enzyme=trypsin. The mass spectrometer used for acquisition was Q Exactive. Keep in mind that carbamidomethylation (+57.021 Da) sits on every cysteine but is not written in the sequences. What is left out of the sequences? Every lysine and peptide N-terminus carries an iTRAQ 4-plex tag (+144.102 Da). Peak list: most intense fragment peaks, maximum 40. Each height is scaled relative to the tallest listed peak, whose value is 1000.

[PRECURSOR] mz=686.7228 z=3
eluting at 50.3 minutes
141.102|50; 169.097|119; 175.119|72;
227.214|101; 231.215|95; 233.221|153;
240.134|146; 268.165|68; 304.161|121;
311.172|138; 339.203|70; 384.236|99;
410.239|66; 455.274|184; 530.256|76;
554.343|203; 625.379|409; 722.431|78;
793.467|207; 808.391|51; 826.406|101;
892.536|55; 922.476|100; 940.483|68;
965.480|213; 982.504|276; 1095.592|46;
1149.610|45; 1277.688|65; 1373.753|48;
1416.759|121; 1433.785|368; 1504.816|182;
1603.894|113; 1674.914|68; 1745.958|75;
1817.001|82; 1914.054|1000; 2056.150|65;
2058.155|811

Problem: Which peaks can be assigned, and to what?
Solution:
mz,ion
175.119,y1
304.161,y2
530.256,y4
982.504,y9
1095.592,y10
1433.785,y14
1504.816,y15
1603.894,y16
1674.914,y17
1745.958,y18
1817.001,y19
384.236,b3
455.274,b4
554.343,b5
625.379,b6
722.431,b7
793.467,b8
892.536,b9
965.480,y9-NH3
1149.610,y11-NH3
1416.759,y14-NH3
2058.155,p
141.102,AP-CO internal
169.097,AP internal
240.134,APA internal
268.165,VAP internal
339.203,AVAP internal

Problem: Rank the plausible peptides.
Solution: PAAAVAPAVALPAGARPEER
P(correct): 0.99
Also possible: none